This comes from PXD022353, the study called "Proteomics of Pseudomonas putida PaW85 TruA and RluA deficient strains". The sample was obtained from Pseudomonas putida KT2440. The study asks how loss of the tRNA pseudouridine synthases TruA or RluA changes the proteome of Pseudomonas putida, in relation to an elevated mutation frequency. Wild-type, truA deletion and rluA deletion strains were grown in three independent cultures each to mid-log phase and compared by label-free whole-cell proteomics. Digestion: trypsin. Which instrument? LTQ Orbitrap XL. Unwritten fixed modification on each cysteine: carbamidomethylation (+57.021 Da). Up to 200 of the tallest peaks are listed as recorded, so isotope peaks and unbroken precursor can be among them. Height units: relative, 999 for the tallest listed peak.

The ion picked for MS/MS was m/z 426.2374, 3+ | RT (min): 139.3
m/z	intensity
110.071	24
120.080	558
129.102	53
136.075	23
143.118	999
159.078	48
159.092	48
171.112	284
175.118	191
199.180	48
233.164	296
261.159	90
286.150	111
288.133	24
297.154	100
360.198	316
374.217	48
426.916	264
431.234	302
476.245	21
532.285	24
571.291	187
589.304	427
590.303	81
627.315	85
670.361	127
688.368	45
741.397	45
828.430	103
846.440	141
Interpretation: AVLFSAVGTAGQR
How sure: fairly high
Next best: GILFSAVGTAGQR [very low]
More than one peptide fits the precursor and some of the fragments.
PTMs: none
Elemental formula: C56H93N17O17
Calculated monoisotopic mass: 1275.6935 Da
Matched intensity: 85%
Neutral mass: 1275.690 Da
Residues the ladder does not order: A1-V2, L3-F4, S5-A6, G11-Q12
Annotated peaks (best match):
175.118	y1
360.198	y3
431.234	y4
532.285	y5
589.304	y6
688.368	y7
846.440	y9
171.112	b2
286.150	y2-NH3
571.291	y6-H2O
670.361	y7-H2O
741.397	y8-H2O
828.430	y9-H2O
143.118	a2
233.164	internal-LF-CO
261.159	internal-LF
120.080	imm. F
590.303	y6 isotope